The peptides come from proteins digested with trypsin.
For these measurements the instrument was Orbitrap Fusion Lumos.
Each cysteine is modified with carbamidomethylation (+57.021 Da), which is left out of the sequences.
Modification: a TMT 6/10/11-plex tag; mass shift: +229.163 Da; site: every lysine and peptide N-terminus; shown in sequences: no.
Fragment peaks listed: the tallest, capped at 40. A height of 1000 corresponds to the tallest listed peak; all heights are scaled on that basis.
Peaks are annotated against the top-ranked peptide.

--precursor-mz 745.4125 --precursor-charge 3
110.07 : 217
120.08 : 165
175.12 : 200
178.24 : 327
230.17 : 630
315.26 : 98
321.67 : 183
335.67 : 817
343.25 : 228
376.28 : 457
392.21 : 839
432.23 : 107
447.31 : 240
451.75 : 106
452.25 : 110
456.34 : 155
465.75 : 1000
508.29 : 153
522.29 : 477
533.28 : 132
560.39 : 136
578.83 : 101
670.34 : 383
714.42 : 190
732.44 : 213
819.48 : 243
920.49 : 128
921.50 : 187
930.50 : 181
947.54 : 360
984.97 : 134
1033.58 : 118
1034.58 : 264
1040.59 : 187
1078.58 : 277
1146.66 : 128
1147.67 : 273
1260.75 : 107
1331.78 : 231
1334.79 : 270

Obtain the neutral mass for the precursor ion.
M = (m/z − 1.00728) × 3 = 2233.216 Da.

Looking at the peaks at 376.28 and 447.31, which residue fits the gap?
Measured gap 71.03 versus residue mass 71.04: a match to alanine (A).

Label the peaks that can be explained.
376.28: y1 +K | 447.31: y2 +A | 560.39: y3 +L | 732.44: y5 +GD | 819.48: y6 +S | 947.54: y8 +GA | 1078.58: y9 +M | 432.23: b2 +SD | 533.28: b3 +T | 670.34: b4 +H | 335.67: b4^2 | 392.21: b5^2 +I | 465.75: b6^2 +F | 522.29: b7^2 +I | 578.83: b8^2 +I | 110.07: H immonium | 120.08: F immonium | 230.17: tag ion

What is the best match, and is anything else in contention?
SDTHIFIIMGASGDLAK
Match confidence: very high

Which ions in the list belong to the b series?
b2, b3, b4, b5, b6, b7 and b8.

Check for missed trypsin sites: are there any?
Zero.

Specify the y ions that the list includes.
y1, y2, y3, y5, y6, y8 and y9.